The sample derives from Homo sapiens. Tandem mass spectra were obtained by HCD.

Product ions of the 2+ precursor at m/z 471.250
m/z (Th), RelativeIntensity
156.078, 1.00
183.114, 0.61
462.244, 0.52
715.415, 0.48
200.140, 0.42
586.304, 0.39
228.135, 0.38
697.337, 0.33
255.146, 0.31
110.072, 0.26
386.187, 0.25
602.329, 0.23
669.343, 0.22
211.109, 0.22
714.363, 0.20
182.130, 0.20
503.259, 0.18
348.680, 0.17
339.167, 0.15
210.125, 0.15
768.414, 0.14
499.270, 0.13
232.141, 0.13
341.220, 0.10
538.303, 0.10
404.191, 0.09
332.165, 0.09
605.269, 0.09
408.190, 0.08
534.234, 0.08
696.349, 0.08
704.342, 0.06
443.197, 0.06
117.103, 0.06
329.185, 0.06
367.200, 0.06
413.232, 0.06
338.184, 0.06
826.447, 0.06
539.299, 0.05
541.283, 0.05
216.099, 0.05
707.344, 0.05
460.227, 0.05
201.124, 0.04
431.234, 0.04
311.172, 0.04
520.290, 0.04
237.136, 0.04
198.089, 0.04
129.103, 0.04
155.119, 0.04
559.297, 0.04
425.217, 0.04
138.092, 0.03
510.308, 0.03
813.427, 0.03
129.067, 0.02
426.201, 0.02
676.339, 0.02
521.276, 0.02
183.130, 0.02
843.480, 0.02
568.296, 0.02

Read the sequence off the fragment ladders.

A neutral mass of 940.485 Da follows from the precursor at m/z 471.250 with charge 2+.

Take water plus a proton (19.018) as the start and read the y series from the C-terminus:
y1 156.078: +137.060 = H
y2 255.146: +99.068 = V
y3 386.187: +131.041 = M
y4 499.270: +113.083 = L/I
y5 586.304: +87.034 = S
y6 714.363: +128.059 = Q
y7 813.427: +99.064 = V
Interval from the last y ion to the full peptide (MH+): 128.07 = Q

Sequence matched: QVQSLMVH (theoretical mass 940.480 Da). These steps cannot tell L from I.

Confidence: 0.99
Annotated peaks: y1+ (156.078), y2+ (255.146), y3+ (386.187), y4+ (499.270), y5+ (586.304), y6+ (714.363), y7+ (813.427), b2+ (228.135), y2-H2O+ (237.136), y5-H2O+ (568.296), y6-H2O+ (696.349), y6-NH3+ (697.337), y6-H2O++ (348.680), b2-H2O+ (210.125), b2-NH3+ (211.109), b3-H2O+ (338.184), b3-NH3+ (339.167), b4-H2O+ (425.217), b4-NH3+ (426.201), b5-H2O+ (538.303), b6-H2O+ (669.343), b7-H2O+ (768.414), a2+ (200.140), prec-H2O++ (462.244), int SL-H2O (183.114), int QS-H2O (198.089), int SL (201.124), int QS (216.099), int QSL-H2O (311.172), int QSL (329.185), int SLM (332.165), int SLMV (431.234), int QSLM (460.227), imm H (110.072)